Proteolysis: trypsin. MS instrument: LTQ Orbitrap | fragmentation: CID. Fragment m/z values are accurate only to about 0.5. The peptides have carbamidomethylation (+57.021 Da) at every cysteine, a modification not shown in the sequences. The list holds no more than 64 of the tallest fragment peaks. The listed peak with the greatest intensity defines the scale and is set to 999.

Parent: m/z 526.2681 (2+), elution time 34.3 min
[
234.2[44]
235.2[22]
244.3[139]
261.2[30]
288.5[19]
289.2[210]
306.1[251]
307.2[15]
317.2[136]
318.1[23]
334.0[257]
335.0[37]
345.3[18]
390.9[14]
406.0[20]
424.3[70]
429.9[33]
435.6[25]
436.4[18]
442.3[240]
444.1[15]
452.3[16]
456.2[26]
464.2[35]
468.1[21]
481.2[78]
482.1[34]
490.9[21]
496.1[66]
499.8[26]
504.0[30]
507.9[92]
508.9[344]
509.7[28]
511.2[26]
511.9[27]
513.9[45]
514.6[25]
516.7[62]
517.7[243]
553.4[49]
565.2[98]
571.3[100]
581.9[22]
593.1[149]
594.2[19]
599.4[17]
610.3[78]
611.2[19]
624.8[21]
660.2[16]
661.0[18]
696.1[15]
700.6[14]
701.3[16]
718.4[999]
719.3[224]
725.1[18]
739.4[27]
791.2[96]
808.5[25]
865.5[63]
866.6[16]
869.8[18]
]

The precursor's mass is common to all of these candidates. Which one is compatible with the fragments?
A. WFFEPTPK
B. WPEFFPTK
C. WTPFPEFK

Candidate A.

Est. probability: 99%
Marked peaks: 244.3 -> y2, 306.1 -> a2, 317.2 -> b2-NH3, 334.0 -> b2, 345.3 -> y3, 442.3 -> y4, 481.2 -> b3, 482.1 -> b3 M+1, 553.4 -> y5-H2O, 571.3 -> y5, 610.3 -> b4, 611.2 -> b4 M+1, 718.4 -> y6, 719.3 -> y6 M+1, 808.5 -> b6, 865.5 -> y7, 866.6 -> y7 M+1